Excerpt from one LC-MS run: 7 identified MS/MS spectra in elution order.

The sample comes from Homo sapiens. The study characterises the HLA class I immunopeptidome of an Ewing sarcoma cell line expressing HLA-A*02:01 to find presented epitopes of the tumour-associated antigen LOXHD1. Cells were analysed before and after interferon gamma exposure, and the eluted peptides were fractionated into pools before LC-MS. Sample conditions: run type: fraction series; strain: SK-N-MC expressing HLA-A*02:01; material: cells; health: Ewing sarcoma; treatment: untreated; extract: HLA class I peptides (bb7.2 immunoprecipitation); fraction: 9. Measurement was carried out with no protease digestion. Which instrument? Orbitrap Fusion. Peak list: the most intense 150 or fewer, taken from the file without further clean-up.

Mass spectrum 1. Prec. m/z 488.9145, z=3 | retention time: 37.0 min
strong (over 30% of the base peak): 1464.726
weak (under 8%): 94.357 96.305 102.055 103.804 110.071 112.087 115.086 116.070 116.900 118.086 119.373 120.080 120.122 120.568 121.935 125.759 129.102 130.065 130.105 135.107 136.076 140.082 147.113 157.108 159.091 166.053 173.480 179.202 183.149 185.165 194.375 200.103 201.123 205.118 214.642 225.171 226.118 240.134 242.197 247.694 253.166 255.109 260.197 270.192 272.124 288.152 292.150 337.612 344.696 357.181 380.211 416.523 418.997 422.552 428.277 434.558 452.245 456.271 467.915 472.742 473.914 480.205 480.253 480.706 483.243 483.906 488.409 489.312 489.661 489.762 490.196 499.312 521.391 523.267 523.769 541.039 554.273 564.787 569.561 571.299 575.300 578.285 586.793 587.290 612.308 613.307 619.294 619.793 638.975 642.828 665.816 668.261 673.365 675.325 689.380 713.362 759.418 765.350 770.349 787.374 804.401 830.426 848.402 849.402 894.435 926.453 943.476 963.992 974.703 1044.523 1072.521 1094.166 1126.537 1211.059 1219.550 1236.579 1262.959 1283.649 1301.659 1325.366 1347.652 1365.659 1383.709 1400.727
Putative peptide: RIWDTDREM[Oxidation]KV
Match probability: 0.90
Lower-ranked matches: nothing close
Modified residues: oxidation on M9
Intensity explained: 73%
Species: Homo sapiens
Order not fixed by the main ion series: R1-I2, T5-D6
What each peak is: Imm-E (102.055); Imm-R-NH3 (112.087); y1 (118.086); Imm-W (159.091); a2 (242.197); b2-NH3 (253.166); b2 (270.192); a3 (428.277); b3 (456.271); precursor-NH3³⁺ (483.243); b4-NH3 (554.273); b4 (571.299); b10-NH3²⁺ (665.816); b6-NH3 (770.349); b6 (787.374); y7 (894.435); b7-NH3 (926.453); b7 (943.476); a8 (1044.523); b8 (1072.521); b9 (1219.550); b10-CH4SO (1283.649); b10 (1347.652); precursor (1464.726)

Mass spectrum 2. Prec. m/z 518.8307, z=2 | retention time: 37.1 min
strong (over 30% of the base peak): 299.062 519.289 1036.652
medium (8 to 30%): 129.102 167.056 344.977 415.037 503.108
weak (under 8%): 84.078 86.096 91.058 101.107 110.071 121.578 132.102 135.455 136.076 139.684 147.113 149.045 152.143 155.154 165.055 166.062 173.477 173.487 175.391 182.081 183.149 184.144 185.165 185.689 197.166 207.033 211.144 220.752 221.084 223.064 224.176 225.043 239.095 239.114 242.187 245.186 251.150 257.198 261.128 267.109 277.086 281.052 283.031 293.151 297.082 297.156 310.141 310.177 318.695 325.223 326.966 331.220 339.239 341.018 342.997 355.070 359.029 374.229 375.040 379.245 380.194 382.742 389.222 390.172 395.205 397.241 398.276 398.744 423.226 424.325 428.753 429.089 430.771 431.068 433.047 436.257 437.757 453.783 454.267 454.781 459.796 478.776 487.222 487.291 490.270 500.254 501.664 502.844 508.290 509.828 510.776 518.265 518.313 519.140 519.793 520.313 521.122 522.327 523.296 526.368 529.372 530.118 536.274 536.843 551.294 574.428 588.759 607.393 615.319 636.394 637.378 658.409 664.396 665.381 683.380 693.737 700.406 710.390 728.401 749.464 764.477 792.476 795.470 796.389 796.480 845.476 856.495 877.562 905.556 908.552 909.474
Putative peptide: KLHEKGVLL
Match probability: 0.90
Lower-ranked matches: nothing close
Modified residues: none
Intensity explained: 30%
Species: Homo sapiens
Order not fixed by the main ion series: G6-V7
What each peak is: Imm-L/I (86.096); a1 (101.107); Imm-H (110.071); y1 (132.102); b2-H2O (224.176); b2 (242.187); y2 (245.186); b5²⁺ (318.695); b3 (379.245); y8²⁺ (454.781); b4-H2O (490.270); b4 (508.290); precursor-H2O²⁺ (509.828); y5 (529.372); y6 (658.409); a7 (764.477); b7 (792.476); y7 (795.470); y7 iso1 (796.480); a8 (877.562); b8 (905.556); y8 (908.552); precursor (1036.652)

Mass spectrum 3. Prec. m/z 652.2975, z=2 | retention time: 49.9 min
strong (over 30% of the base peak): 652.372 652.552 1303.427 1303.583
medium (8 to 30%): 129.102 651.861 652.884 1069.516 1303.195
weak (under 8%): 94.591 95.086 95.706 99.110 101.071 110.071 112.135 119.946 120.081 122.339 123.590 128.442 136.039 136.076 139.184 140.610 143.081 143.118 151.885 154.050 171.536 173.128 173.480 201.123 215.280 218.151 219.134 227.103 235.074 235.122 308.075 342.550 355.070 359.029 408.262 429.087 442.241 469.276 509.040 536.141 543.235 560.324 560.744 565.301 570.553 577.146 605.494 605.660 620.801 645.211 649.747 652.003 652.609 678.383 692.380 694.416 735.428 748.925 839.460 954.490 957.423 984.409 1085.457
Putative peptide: SM[Oxidation]DDTVRYTSL
Match probability: 0.90
Lower-ranked matches: nothing close
Modified residues: oxidation on M2
Intensity explained: 25%
Species: Homo sapiens
Order not fixed by the main ion series: S1-M2, T5-Y8, S10-L11
What each peak is: Imm-Y (136.076); y2-H2O (201.123); y2 (219.134); b2 (235.074); b9²⁺ (543.235); y7 (839.460); y8 (954.490); b8 (984.409); y9 (1069.516); b9 (1085.457); precursor (1303.583)

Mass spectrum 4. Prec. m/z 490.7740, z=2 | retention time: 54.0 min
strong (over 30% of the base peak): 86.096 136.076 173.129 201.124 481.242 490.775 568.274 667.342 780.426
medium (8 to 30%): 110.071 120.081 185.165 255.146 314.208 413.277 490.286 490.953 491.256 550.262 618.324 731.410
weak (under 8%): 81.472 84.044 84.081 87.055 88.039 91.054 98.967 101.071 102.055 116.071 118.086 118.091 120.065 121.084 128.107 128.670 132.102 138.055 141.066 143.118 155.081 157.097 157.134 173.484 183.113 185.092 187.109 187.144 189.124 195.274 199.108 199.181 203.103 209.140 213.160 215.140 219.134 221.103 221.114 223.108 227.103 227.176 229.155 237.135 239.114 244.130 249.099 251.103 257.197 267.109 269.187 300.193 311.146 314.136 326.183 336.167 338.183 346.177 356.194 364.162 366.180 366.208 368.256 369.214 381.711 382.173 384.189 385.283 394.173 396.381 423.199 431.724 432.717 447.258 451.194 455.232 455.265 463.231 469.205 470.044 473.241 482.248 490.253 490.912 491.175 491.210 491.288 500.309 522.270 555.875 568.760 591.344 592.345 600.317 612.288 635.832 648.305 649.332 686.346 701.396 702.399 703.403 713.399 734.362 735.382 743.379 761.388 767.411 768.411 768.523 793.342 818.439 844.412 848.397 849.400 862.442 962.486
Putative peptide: SLIVSPEHV
Match probability: 0.99
Lower-ranked matches: nothing close
Modified residues: none
Intensity explained: 68%
Species: Homo sapiens
Order not fixed by the main ion series: none
What each peak is: Imm-E-H2O (84.044); Imm-L/I (86.096); Imm-E (102.055); Imm-H (110.071); y1 (118.086); int(SP-CO) (157.097); a2 (173.129); b2-H2O (183.113); int(SP) (185.092); int(IV-CO) (185.165); int(VS) (187.109); int(PE-CO) (199.108); int(LI-CO) (199.181); b2 (201.124); int(IV) (213.160); int(PE) (227.103); int(LI) (227.176); y2-H2O (237.135); int(EH-CO) (239.114); int(EH-H2O) (249.099); y2 (255.146); int(EH) (267.109); int(IVS) (300.193); int(SPE) (314.136); b3 (314.208); int(PEH) (364.162); y3-H2O (366.180); y7-H2O²⁺ (381.711); y3 (384.189); a4 (385.283); b4 (413.277); y8²⁺ (447.258); int(SPEH) (451.194); y4-H2O (463.231); y4 (481.242); y4 iso1 (482.248); precursor²⁺ (490.775); b5 (500.309); y5-H2O (550.262); y5 (568.274); y6-H2O (649.332); y6 (667.342); y7 (780.426)

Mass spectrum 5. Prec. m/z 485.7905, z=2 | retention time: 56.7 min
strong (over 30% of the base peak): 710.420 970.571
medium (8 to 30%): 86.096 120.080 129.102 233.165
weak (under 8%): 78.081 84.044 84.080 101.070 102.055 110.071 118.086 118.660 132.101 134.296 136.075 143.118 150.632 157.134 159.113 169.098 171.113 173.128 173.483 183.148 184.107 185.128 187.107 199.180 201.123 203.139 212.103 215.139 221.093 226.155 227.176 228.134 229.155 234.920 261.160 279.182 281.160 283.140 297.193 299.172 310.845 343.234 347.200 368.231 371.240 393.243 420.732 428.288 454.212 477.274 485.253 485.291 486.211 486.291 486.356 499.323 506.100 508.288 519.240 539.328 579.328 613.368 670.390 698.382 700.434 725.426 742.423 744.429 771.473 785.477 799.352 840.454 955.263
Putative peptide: FLPNAPKAL
Match probability: 0.99
Lower-ranked matches: nothing close
Modified residues: none
Intensity explained: 67%
Species: Homo sapiens
Order not fixed by the main ion series: F1-L2, P6-K7
What each peak is: Imm-K-NH3 (84.080); Imm-L/I (86.096); Imm-F (120.080); y1 (132.101); int(AP) (169.098); int(PN-CO) (184.107); y2-H2O (185.128); y2 (203.139); int(PN) (212.103); int(PK) (226.155); a2 (233.165); b2 (261.160); int(PNA) (283.140); int(APK) (297.193); y7-NH3²⁺ (347.200); int(APKA) (368.231); y4 (428.288); precursor-NH3²⁺ (477.274); y5 (499.323); int(PNAPK) (508.288); int(PNAPKA) (579.328); y6 (613.368); y7 (710.420); precursor (970.571)

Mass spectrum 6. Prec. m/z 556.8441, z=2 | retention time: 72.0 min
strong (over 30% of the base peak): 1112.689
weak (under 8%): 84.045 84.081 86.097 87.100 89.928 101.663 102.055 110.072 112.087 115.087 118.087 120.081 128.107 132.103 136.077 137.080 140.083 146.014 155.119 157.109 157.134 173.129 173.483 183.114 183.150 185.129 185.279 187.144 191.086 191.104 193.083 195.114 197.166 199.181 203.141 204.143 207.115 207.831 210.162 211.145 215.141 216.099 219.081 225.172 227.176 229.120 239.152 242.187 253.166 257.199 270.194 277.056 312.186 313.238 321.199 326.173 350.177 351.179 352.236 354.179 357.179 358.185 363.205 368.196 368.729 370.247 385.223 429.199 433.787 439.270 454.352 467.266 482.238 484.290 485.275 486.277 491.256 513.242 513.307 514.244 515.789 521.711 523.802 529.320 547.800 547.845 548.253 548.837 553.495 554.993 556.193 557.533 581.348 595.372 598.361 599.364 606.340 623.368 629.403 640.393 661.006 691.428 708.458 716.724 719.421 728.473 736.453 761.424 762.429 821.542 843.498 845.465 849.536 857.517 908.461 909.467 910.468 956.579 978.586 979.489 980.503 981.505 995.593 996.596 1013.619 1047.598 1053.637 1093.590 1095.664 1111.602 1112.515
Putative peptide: RLDVRLLEV
Match probability: 0.90
Lower-ranked matches: nothing close
Modified residues: none
Intensity explained: 12%
Species: Homo sapiens
Order not fixed by the main ion series: none
What each peak is: Imm-E-H2O (84.045); Imm-L/I (86.097); Imm-L/I iso1 (87.100); Imm-E (102.055); Imm-R-NH3 (112.087); y1 (118.087); y2-H2O (229.120); b2-NH3 (253.166); b2 (270.194); b5-NH3²⁺ (312.186); b3-NH3 (368.196); b6-NH3²⁺ (368.729); b3 (385.223); b7²⁺ (433.787); b4-NH3 (467.266); b4 (484.290); precursor-H2O²⁺ (547.845); b5-NH3 (623.368); y5 (629.403); b5 (640.393); y6 (728.473); b6-NH3 (736.453); y7 (843.498); b7-NH3 (849.536); y8 (956.579); b8-NH3 (978.586); b8 (995.593); b8 iso1 (996.596)

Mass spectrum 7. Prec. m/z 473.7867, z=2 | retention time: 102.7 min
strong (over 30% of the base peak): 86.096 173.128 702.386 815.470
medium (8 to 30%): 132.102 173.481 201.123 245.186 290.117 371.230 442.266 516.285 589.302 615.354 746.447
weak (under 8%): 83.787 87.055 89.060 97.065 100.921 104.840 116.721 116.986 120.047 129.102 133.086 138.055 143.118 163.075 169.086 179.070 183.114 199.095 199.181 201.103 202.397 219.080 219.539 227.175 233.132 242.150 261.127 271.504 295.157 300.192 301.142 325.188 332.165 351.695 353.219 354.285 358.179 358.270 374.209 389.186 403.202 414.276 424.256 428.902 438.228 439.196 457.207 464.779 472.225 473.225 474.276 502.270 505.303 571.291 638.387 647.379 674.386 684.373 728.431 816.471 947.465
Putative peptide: SLVAAM[Oxidation]LLL
Match probability: 0.99
Lower-ranked matches: nothing close
Modified residues: oxidation on M6
Intensity explained: 77%
Species: Homo sapiens
Order not fixed by the main ion series: S1-L2
What each peak is: Imm-L/I (86.096); y1 (132.102); a2 (173.128); b2-H2O (183.114); b2 (201.123); int(AM[Oxidation]) (219.080); y2-H2O (227.175); int(M[Oxidation]L-CO) (233.132); int(VAA) (242.150); y2 (245.186); int(M[Oxidation]L) (261.127); int(AAM[Oxidation]) (290.117); b3 (300.192); int(AM[Oxidation]L) (332.165); b4-H2O (353.219); y3 (358.270); b4 (371.230); int(M[Oxidation]LL) (374.209); int(VAAM[Oxidation]) (389.186); int(AAM[Oxidation]L) (403.202); b5-H2O (424.256); b5 (442.266); precursor-H2O²⁺ (464.779); y4 (505.303); b6-H2O (571.291); b6 (589.302); b7-CH4SO (638.387); y6 (647.379); a7 (674.386); b7-H2O (684.373); b7 (702.386); y7 (746.447); b8 (815.470); b8 iso1 (816.471)